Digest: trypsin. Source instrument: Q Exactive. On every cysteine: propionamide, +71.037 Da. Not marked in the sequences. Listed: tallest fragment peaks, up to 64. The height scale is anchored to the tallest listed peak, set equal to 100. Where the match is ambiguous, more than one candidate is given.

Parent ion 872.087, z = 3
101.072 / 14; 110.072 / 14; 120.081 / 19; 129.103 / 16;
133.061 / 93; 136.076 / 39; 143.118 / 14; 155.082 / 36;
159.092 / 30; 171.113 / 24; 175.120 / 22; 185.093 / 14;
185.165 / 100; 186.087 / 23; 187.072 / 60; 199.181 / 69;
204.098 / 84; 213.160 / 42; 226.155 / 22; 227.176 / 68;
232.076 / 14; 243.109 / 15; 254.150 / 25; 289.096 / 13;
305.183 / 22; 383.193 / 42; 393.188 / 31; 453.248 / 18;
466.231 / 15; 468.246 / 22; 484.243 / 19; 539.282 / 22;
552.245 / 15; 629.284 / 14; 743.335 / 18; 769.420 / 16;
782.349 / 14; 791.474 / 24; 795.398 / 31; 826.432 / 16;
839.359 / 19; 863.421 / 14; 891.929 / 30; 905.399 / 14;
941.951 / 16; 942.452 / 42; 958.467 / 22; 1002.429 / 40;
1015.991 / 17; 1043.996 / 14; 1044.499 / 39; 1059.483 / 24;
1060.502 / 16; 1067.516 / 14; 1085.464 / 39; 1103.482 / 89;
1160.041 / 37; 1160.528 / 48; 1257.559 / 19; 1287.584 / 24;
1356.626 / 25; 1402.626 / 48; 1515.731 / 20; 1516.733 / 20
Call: TPGHPEYGYTPGVETTTGPLGQGIAN - 90%
Molecular formula: C115H172N30O40
Monoisotopic mass: 2613.2347 Da
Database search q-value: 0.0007
Neutral mass: 2613.239 Da
Cleavage: one end was not made by the enzyme
Assignments:
- y1, 133.061
- b10, 1103.482
- y2, 204.098
- y2-NH3, 187.072
- int(PGVE), 383.193
- b9, 1002.429
- imm(Y), 136.076
- b10-H2O, 1085.464
- b4, 393.188
- b13, 1356.626
- int(PGV), 254.150
- a2, 171.113
- y2-H2O, 186.087
- b12, 1257.559
- int(PGVET), 484.243
- b8, 839.359
- int(PLGQG), 453.248
- b14++, 743.335
- y8, 769.420
- y9, 826.432
- int(GQG), 243.109
- b10++, 552.245
- b7, 782.349
- imm(H), 110.072
- imm(Q), 101.072
- b12++, 629.284